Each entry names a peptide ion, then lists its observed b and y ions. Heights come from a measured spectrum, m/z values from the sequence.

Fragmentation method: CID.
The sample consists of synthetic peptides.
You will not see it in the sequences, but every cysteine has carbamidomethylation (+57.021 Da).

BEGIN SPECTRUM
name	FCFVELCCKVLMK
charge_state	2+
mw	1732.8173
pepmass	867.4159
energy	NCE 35
{278.153, 114} [y2];{308.106, 250} [b2];{389.719, 45} [y6 2+];{391.237, 273} [y3];{455.175, 341} [b3];
{469.735, 45} [y7 2+];{490.306, 136} [y4];{526.277, 205} [y8 2+];{554.243, 159} [b4];{590.798, 91} [y9 2+];
{618.401, 91} [y5];{622.767, 159} [b9 2+];{640.332, 114} [y10 2+];{672.301, 159} [b10 2+];{683.286, 250} [b5];
{713.866, 523} [y11 2+];{728.843, 45} [b11 2+];{778.431, 386} [y6];{793.882, 318} [y12 2+];{794.363, 295} [b12 2+];
{796.370, 341} [b6];{938.462, 682} [y7];{956.400, 68} [b7];{1051.546, 773} [y8];{1116.431, 114} [b8];
{1180.589, 1000} [y9];{1244.526, 91} [b9];{1279.657, 523} [y10];{1343.594, 318} [b10];{1426.725, 341} [y11];
{1456.679, 455} [b11];{1587.719, 205} [b12]
END SPECTRUM

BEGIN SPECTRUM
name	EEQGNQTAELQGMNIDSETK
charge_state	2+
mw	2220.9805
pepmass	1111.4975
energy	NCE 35
{377.203, 10} [y3];{464.235, 130} [y4];{558.215, 20} [b5];{561.758, 10} [y10 2+];{579.262, 180} [y5];
{686.274, 30} [b6];{692.346, 100} [y6];{768.864, 140} [y14 2+];{787.322, 40} [b7];{806.389, 430} [y7];
{858.359, 60} [b8];{918.426, 50} [y17 2+];{937.430, 110} [y8];{982.455, 210} [y18 2+];{987.401, 80} [b9];
{994.451, 1000} [y9];{1046.976, 10} [y19 2+];{1100.485, 50} [b10];{1122.510, 140} [y10];{1228.544, 170} [b11];
{1235.594, 520} [y11];{1285.566, 20} [b12];{1364.636, 420} [y12];{1416.606, 80} [b13];{1435.673, 270} [y13];
{1530.649, 20} [b14];{1536.721, 210} [y14];{1643.733, 70} [b15];{1664.780, 50} [y15];{1758.760, 30} [b16];
{1778.823, 20} [y16];{1835.844, 30} [y17];{1974.835, 20} [b18]
END SPECTRUM

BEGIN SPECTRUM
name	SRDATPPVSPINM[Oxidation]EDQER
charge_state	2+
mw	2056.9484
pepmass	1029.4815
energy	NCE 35
{359.167, 250} [b3];{432.220, 1000} [y3];{531.252, 250} [b5];{1527.711, 250} [y13];{1626.743, 1000} [b15];
{1699.796, 500} [y15]
END SPECTRUM

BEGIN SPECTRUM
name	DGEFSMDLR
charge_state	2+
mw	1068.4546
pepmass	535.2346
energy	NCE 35
{173.056, 80} [b2];{175.119, 40} [y1];{267.639, 20} [y4 2+];{288.203, 410} [y2];{302.098, 410} [b3];
{311.155, 20} [y5 2+];{384.689, 90} [y6 2+];{403.230, 320} [y3];{449.167, 390} [b4];{477.721, 180} [y8 2+];
{621.302, 990} [y5];{667.239, 110} [b6];{768.371, 1000} [y6];{782.266, 100} [b7];{895.350, 50} [b8];
{897.413, 40} [y7]
END SPECTRUM

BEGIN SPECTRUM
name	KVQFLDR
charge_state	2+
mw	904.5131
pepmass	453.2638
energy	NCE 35
{175.119, 215} [y1];{228.171, 89} [b2];{290.146, 51} [y2];{339.682, 63} [y5 2+];{356.229, 38} [b3];
{389.216, 25} [y6 2+];{403.230, 76} [y3];{503.298, 25} [b4];{550.298, 354} [y4];{616.382, 25} [b5];
{678.357, 1000} [y5];{731.409, 329} [b6];{777.425, 886} [y6]
END SPECTRUM

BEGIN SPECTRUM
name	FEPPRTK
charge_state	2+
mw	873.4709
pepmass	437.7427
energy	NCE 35
{277.118, 400} [b2];{299.687, 1000} [y5 2+];{501.314, 50} [y4];{598.367, 900} [y5]
END SPECTRUM

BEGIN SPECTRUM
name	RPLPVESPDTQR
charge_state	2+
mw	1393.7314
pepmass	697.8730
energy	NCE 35
{254.161, 30} [b2];{303.178, 20} [y2];{367.245, 30} [b3];{404.225, 870} [y3];{496.264, 10} [b9 2+];
{514.754, 20} [y9 2+];{519.252, 30} [y4];{546.788, 20} [b10 2+];{563.366, 60} [b5];{616.305, 50} [y5];
{619.822, 10} [y11 2+];{692.409, 180} [b6];{703.337, 70} [y6];{779.441, 100} [b7];{832.380, 20} [y7];
{991.521, 1000} [b9];{1028.501, 130} [y9];{1092.568, 30} [b10];{1141.585, 40} [y10];{1220.627, 90} [b11];
{1238.638, 170} [y11]
END SPECTRUM

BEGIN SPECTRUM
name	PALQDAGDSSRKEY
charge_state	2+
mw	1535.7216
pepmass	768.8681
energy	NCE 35
{282.181, 70} [b3];{311.124, 30} [y2];{410.240, 170} [b4];{439.219, 70} [y3];{442.709, 20} [y7 2+];
{506.738, 30} [y9 2+];{525.267, 500} [b5];{549.762, 40} [b11 2+];{564.252, 30} [y10 2+];{595.320, 60} [y4];
{596.304, 90} [b6];{613.810, 290} [b12 2+];{628.281, 70} [y11 2+];{653.325, 50} [b7];{678.331, 1000} [b13 2+];
{682.352, 80} [y5];{684.823, 570} [y12 2+];{720.342, 160} [y13 2+];{855.384, 20} [b9];{884.411, 120} [y7];
{941.432, 440} [y8];{942.416, 130} [b10];{1012.469, 840} [y9];{1098.517, 80} [b11];{1127.496, 470} [y10];
{1226.612, 40} [b12];{1255.555, 140} [y11];{1368.639, 50} [y12]
END SPECTRUM

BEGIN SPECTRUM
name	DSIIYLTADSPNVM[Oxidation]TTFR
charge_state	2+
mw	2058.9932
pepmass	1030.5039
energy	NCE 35
{316.150, 20} [b3];{322.187, 20} [y2];{423.235, 40} [y3];{429.234, 50} [b4];{524.283, 120} [y4];
{534.761, 10} [y9 2+];{592.298, 90} [b5];{627.793, 10} [y11 2+];{671.318, 220} [y5];{678.317, 20} [y12 2+];
{705.382, 170} [b6];{734.859, 20} [y13 2+];{770.387, 100} [y6];{806.429, 140} [b7];{816.390, 40} [y14 2+];
{872.932, 60} [y15 2+];{877.467, 210} [b8];{884.429, 70} [y7];{929.474, 30} [y16 2+];{972.990, 10} [y17 2+];
{981.482, 1000} [y8];{992.494, 200} [b9];{1068.514, 650} [y9];{1079.526, 410} [b10];{1183.541, 770} [y10];
{1254.578, 450} [y11];{1290.621, 20} [b12];{1355.626, 370} [y12];{1389.690, 170} [b13];{1468.710, 110} [y13];
{1536.725, 70} [b14];{1631.773, 60} [y14];{1637.773, 30} [b15];{1738.820, 30} [b16];{1885.889, 20} [b17]
END SPECTRUM

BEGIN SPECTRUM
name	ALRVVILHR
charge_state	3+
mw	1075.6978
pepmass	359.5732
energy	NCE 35
{156.593, 140} [y2 2+];{171.118, 30} [b3 2+];{175.119, 280} [y1];{185.128, 580} [b2];{213.135, 810} [y3 2+];
{220.653, 40} [b4 2+];{270.187, 300} [b5 2+];{312.178, 1000} [y2];{319.211, 30} [y5 2+];{326.729, 140} [b6 2+];
{341.230, 170} [b3];{383.271, 100} [b7 2+];{425.262, 990} [y3];{440.298, 180} [b4];{446.796, 130} [y7 2+];
{451.800, 80} [b8 2+];{503.338, 80} [y8 2+];{538.346, 320} [y4];{539.366, 710} [b5];{652.450, 330} [b6];
{765.535, 40} [b7]
END SPECTRUM

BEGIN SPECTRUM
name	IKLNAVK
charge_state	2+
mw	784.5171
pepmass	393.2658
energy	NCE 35
{147.113, 70} [y1];{242.186, 140} [b2];{246.181, 10} [y2];{317.218, 20} [y3];{336.724, 250} [y6 2+];
{355.270, 20} [b3];{431.261, 60} [y4];{540.350, 20} [b5];{544.345, 1000} [y5];{639.419, 120} [b6];
{672.440, 140} [y6]
END SPECTRUM

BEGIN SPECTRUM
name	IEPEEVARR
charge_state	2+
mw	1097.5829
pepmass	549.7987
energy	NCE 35
{175.119, 40} [y1];{243.134, 20} [b2];{315.688, 70} [y5 2+];{428.735, 1000} [y7 2+];{493.257, 40} [y8 2+];
{501.326, 30} [y4];{630.368, 20} [y5];{856.464, 40} [y7];{924.479, 50} [b8]
END SPECTRUM

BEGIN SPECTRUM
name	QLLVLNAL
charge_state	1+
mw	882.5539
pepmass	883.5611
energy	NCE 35
{355.234, 77} [b3];{430.266, 103} [y4];{454.302, 333} [b4];{529.334, 154} [y5];{567.386, 308} [b5];
{642.419, 231} [y6];{681.429, 282} [b6];{752.466, 1000} [b7]
END SPECTRUM

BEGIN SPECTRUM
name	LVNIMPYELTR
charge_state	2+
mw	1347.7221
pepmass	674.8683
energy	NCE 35
{213.160, 30} [b2];{327.203, 210} [b3];{341.182, 30} [y5 2+];{389.251, 20} [y3];{440.287, 220} [b4];
{455.229, 30} [y7 2+];{518.293, 30} [y4];{568.792, 110} [y9 2+];{571.327, 450} [b5];{618.326, 30} [y10 2+];
{778.409, 1000} [y6];{831.443, 10} [b7];{909.450, 770} [y7];{960.486, 20} [b8];{1022.534, 90} [y8];
{1073.570, 10} [b9];{1136.577, 200} [y9]
END SPECTRUM